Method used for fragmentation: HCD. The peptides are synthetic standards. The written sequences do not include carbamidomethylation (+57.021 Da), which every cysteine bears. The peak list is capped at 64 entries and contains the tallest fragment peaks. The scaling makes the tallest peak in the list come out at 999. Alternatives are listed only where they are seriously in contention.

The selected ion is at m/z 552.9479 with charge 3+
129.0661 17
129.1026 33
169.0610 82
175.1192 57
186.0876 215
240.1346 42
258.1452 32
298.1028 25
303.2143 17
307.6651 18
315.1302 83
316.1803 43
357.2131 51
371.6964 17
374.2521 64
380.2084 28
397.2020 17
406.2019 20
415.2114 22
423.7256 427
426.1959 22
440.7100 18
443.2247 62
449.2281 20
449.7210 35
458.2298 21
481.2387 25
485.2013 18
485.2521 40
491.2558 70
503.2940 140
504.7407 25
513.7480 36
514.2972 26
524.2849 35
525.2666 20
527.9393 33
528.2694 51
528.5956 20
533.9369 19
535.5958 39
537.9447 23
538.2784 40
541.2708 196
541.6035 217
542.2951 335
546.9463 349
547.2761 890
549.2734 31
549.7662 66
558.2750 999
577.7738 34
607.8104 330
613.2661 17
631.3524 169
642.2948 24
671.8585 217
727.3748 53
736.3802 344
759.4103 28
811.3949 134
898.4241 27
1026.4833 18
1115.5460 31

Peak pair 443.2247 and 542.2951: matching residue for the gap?
Observed difference: 99.0704. Matching residue: valine (V). Residue mass: 99.0684.

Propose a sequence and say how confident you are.
#1 GQEKVPGDSQQEAKR, probability 0.99

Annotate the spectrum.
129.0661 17 ?
129.1026 33 ?
169.0610 82 b2-NH3
175.1192 57 y1
186.0876 215 b2
240.1346 42 int(EK-H2O)
258.1452 32 int(EK)
298.1028 25 b3-NH3
303.2143 17 y2
307.6651 18 y5-NH3(2+)
315.1302 83 b3
316.1803 43 y5(2+)
357.2131 51 int(EKV)
371.6964 17 y6-NH3(2+)
374.2521 64 y3
380.2084 28 y6(2+)
397.2020 17 ?
406.2019 20 b8(2+)
415.2114 22 y7-NH3(2+)
423.7256 427 y7(2+)
426.1959 22 b4-NH3
440.7100 18 b9-H2O(2+)
443.2247 62 b4
449.2281 20 ?
449.7210 35 b9(2+)
458.2298 21 ?
481.2387 25 y8(2+)
485.2013 18 int(PGDSQ)
485.2521 40 ?
491.2558 70 y13(3+)
503.2940 140 y4
504.7407 25 b10-H2O(2+)
513.7480 36 b10(2+)
514.2972 26 a5
524.2849 35 b5-H2O
525.2666 20 b5-NH3
527.9393 33 ?
528.2694 51 ?
528.5956 20 ?
533.9369 19 ?
535.5958 39 ?
537.9447 23 ?
538.2784 40 ?
541.2708 196 ?
541.6035 217 ?
542.2951 335 b5
546.9463 349 precursor-H2O(3+)
547.2761 890 precursor-NH3(3+)
549.2734 31 y10-H2O(2+)
549.7662 66 y10-NH3(2+)
558.2750 999 y10(2+)
577.7738 34 b11(2+)
607.8104 330 y11(2+)
613.2661 17 ?
631.3524 169 y5
642.2948 24 b12(2+)
671.8585 217 y12(2+)
727.3748 53 y13-H2O(2+)
736.3802 344 y13(2+)
759.4103 28 y6
811.3949 134 b8
898.4241 27 b9
1026.4833 18 b10
1115.5460 31 y10